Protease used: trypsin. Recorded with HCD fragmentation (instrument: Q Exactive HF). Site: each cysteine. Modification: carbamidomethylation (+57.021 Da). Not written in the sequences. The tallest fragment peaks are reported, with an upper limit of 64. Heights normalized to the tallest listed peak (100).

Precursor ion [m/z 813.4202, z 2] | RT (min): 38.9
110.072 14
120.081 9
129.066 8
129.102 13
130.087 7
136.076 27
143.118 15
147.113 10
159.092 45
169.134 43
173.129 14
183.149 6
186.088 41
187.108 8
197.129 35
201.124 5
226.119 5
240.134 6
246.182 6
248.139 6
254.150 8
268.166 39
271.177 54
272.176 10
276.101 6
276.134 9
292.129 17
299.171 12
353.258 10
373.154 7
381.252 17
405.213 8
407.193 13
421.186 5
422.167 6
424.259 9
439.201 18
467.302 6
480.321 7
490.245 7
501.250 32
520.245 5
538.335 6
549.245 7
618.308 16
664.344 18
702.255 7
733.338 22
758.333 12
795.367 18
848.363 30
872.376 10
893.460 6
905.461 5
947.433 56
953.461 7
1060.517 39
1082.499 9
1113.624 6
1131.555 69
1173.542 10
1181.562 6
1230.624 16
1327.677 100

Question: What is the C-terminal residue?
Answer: Lysine, i.e. K.

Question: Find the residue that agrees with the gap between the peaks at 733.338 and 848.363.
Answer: With a residue mass of 115.027, aspartate (D) matches the gap of 115.025.

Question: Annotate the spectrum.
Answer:
147.113 y1 +K
246.182 y2 +V
618.308 y5 +QDE
733.338 y6 +D
848.363 y7 +D
947.433 y8 +V
1060.517 y9 +I
1131.555 y10 +A
1230.624 y11 +V
1327.677 y12 +P
664.344 y12++
129.066 b2 +GA
186.088 b3 +G
299.171 b4 +L
129.102 y1-H2O
130.087 y1-NH3
271.177 a4
169.134 int. PV-CO
197.129 int. PV
268.166 int. GLP
381.252 int. LPVA
480.321 int. PVAIV

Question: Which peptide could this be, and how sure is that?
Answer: GAGLPVAIVDDQDEVK (prob. 99%)

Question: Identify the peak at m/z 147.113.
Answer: The peak at m/z 147.113 is the ion y1, which here means the last residue (K), charge 1+.

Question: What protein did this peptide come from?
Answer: Protein YGP1 (YGP1, P38616), residues 201 to 216.

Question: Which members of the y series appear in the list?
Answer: y1, y2, y5, y6, y7, y8, y9, y10, y11 and y12.